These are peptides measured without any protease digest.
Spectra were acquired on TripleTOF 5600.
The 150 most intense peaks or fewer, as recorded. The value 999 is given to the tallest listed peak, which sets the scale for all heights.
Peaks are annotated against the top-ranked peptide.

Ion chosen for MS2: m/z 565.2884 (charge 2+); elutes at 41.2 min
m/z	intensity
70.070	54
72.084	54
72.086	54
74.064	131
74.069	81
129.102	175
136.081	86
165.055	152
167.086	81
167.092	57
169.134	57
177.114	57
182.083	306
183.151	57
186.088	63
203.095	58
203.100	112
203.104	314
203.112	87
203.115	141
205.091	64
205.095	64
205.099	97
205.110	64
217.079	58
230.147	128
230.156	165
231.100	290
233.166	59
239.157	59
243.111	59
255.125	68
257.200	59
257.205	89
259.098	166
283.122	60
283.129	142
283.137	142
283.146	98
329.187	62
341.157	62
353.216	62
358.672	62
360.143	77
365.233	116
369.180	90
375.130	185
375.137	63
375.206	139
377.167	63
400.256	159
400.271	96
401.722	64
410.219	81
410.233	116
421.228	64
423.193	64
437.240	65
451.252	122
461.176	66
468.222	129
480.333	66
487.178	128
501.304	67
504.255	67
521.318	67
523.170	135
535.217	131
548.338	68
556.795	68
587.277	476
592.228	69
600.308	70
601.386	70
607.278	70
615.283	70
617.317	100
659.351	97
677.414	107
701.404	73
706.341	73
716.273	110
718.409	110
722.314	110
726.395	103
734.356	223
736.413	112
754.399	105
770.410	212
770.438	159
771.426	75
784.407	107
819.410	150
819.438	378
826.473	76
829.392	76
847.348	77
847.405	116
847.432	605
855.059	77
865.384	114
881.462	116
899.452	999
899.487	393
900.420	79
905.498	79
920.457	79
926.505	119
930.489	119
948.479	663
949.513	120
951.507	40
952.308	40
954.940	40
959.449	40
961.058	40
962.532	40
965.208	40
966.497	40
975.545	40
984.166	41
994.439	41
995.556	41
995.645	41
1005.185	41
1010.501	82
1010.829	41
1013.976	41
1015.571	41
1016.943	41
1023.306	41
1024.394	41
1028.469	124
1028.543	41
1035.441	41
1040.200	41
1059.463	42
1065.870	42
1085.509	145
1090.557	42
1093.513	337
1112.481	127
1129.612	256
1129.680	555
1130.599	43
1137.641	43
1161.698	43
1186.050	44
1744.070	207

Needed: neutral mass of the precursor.
Neutral mass = 2 × (m/z − 1.00728) = 1128.562 Da.

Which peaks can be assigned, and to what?
182.083 [y1], 283.129 [y2], 770.410 [y6], 899.452 [y7], 231.100 [b2], 360.143 [b3], 587.277 [b5], 734.356 [b6], 847.432 [b7], 948.479 [b8], 881.462 [y7-H2O], 1010.501 [y8-H2O], 358.672 [b6-H2O 2+], 203.104 [a2], 819.438 [a7], 504.255 [internal EARF]

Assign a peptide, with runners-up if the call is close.
TEEARFLTY
Conf.: fairly high, 90%

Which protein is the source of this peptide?
Baculoviral IAP repeat-containing protein 2 (BIRC2, Q13490), residues 183 to 191.

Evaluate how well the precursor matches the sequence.
Taking 565.2798 as the calculated m/z, the error equals +15.1 ppm.

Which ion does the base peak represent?
The peak at m/z 899.452 is y7: the last 7 residues (EARFLTY), charge 1+.

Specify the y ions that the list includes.
y1, y2, y6 and y7.